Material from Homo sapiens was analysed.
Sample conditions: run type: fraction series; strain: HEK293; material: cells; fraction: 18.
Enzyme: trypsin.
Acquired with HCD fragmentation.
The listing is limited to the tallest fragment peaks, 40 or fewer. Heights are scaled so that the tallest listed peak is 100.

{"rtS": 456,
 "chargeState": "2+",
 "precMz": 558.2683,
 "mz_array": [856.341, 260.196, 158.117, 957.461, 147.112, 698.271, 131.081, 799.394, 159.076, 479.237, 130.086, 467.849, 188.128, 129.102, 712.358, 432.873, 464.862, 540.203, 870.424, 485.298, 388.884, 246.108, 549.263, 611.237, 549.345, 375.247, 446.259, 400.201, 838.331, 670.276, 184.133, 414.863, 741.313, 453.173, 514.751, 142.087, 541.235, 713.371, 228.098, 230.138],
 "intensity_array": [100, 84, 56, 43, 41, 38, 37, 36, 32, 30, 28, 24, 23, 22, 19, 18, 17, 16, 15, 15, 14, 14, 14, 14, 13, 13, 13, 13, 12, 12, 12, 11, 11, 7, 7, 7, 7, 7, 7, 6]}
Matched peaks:
- y1-H2O+, 129.102
- y1-NH3+, 130.086
- a2+, 131.081
- y1+, 147.112
- b2+, 159.076
- b3-H2O+, 228.098
- b3+, 246.108
- y2+, 260.196
- y7++, 400.201
- y4+, 446.259
- internal HQ[+0.9840]AD, 453.173
- y9++, 479.237
- y10++, 514.751
- b6+, 541.235
- precursor-H2O++, 549.263
- b7+, 670.276
- y6+, 712.358
- b8+, 741.313
- y7+, 799.394
- b9-H2O+, 838.331
- b9+, 856.341
- y8+, 870.424
- y9+, 957.461
Best match: SASASHQ[+0.9840]ADIK
Probability: 99%
Other candidates: n/a
Bond coverage: 10 of 10 | Species: Homo sapiens | Neutral mass: 1114.522 Da | Stretches of unproven order: none